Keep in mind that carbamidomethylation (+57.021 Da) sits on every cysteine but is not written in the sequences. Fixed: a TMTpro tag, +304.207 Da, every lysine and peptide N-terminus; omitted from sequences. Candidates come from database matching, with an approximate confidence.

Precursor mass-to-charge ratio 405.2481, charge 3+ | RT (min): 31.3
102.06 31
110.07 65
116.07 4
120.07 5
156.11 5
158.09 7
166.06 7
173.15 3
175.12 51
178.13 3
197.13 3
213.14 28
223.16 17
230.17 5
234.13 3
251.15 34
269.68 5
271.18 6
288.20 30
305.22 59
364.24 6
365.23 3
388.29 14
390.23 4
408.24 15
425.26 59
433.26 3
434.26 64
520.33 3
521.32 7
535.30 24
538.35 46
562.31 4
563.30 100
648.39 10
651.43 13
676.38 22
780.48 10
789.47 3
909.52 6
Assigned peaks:
175.12 → y(1) +R
288.20 → y(2) +L
425.26 → y(3) +H
213.14 → y(3) 2+
538.35 → y(4) +L
269.68 → y(4) 2+
651.43 → y(5) +I
780.48 → y(6) +E
434.26 → b(1) +E
563.30 → b(2) +E
676.38 → b(3) +I
789.47 → b(4) +L
158.09 → y(1)-NH3
271.18 → y(2)-NH3
408.24 → y(3)-NH3
521.32 → y(4)-NH3
535.30 → a(2)
648.39 → a(3)
223.16 → internal LH-CO
251.15 → internal LH
364.24 → internal ILH
102.06 → imm. E
110.07 → imm. H
305.22 → cleaved tag
Candidates, best first:
1) EEILHLR (0.99)
Calculated mass: 1212.7151 Da
Intensity explained: 91%
Backbone bonds with an ion: 6 of 6
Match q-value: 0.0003
Taxon: Mus musculus
Precursor neutral mass: 1212.722 Da

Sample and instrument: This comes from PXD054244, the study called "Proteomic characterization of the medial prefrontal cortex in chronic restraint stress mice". Organism of origin: Mus musculus. Experimental condition: material: medial prefrontal cortex. Protease used: trypsin. Spectrometer: Orbitrap Fusion Lumos.